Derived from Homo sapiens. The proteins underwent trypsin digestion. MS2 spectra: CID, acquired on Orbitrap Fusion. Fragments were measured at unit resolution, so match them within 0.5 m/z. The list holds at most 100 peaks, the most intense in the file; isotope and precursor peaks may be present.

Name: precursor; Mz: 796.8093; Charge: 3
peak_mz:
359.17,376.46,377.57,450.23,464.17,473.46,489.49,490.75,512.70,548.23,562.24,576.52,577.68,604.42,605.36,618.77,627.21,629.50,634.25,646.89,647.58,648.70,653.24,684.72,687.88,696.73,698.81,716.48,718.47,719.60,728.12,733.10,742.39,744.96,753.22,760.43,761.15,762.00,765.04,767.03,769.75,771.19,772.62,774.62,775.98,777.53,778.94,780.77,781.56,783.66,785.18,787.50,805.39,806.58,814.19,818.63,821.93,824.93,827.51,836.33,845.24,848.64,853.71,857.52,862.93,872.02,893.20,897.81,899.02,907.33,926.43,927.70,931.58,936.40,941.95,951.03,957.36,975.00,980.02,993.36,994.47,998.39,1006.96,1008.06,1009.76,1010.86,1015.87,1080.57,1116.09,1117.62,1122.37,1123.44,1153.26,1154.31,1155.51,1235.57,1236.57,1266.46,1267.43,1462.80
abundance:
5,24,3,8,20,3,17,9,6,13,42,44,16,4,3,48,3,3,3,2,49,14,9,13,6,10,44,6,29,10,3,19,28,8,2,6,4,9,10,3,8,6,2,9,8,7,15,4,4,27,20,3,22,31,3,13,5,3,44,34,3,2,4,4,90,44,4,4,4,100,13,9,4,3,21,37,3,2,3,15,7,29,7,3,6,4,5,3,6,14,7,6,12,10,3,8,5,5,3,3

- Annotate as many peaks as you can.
  376.46 (y1) | 489.49 (y2) | 576.52 (y3) | 647.58 (y4) | 718.47 (y5) | 805.39 (y6) | 1462.80 (y12) | 1015.87 (y15²⁺) | 716.48 (b2) | 464.17 (b4²⁺) | 562.24 (b6²⁺) | 618.77 (b7²⁺) | 698.81 (b8²⁺) | 742.39 (b9²⁺) | 836.33 (b11²⁺) | 907.33 (b13²⁺) | 951.03 (b14²⁺) | 629.50 (y4-H2O) | 733.10 (b9-H2O²⁺) | 783.66 (b10-H2O²⁺) | 998.39 (b15-H2O²⁺) | 377.57 (y1+i) | 648.70 (y4+i) | 719.60 (y5+i)

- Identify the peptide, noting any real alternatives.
  [TMT6plex]-EK[TMT6plex]PLPVIC[Carbamidomethyl]STSAASLK[TMT6plex] (confidence 99%)

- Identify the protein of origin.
  Sex comb on midleg-like protein 2 (SCML2, Q9UQR0), residues 317 to 332.

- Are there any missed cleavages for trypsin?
  No site was missed.

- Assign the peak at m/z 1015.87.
  The identity of the m/z 1015.87 peak is y15²⁺: the last 15 residues (KPLPVICSTSAASLK), charge 2+.